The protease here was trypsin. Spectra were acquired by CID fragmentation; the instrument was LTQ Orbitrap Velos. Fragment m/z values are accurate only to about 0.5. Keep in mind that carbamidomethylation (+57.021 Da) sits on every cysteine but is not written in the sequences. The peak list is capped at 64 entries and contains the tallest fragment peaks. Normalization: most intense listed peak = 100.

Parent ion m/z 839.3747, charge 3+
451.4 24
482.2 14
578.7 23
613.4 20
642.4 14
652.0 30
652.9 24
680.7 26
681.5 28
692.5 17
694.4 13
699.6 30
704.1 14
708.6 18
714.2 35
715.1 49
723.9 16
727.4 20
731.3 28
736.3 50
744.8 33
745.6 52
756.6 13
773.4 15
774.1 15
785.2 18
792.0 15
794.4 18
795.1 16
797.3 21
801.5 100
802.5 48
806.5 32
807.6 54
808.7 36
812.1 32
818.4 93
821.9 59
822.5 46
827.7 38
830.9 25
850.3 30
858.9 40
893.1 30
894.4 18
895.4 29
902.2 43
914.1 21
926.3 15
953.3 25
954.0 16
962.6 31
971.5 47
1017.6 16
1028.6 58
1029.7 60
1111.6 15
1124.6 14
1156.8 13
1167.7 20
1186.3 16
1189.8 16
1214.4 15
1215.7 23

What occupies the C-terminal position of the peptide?
K, that is, lysine.

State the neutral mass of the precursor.
2515.102 Da = 3 × (m/z − 1.00728).

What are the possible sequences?
IDQHVVDSNM[Oxidation]M[Oxidation]WGGLSTYDTSK
Confidence: 99%

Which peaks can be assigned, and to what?
y(7): 801.5
y(10): 1028.6
b(7): 807.6
y(7) M+1: 802.5
y(9): 971.5
b(16)^2: 902.2
b(7) M+1: 808.7
b(12)^2: 744.8
y(14)^2: 812.1
y(17)^2: 962.6
b(11)^2: 652.0
y(12)^2: 681.5
y(5): 613.4
b(8): 894.4
b(6): 692.5
b(13)^2: 773.4

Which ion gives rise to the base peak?
The ion at m/z 801.5 is y(7), corresponding to the last 7 residues (STYDTSK), charge 1+.

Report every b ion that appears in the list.
b6, b7, b8, b11, b12, b13 and b16.

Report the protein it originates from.
FAD-binding PCMH-type domain-containing protein (BN1708_012412, A0A0G4L9E9), residues 1281 to 1302; the same sequence is also encoded elsewhere (other genes: 1).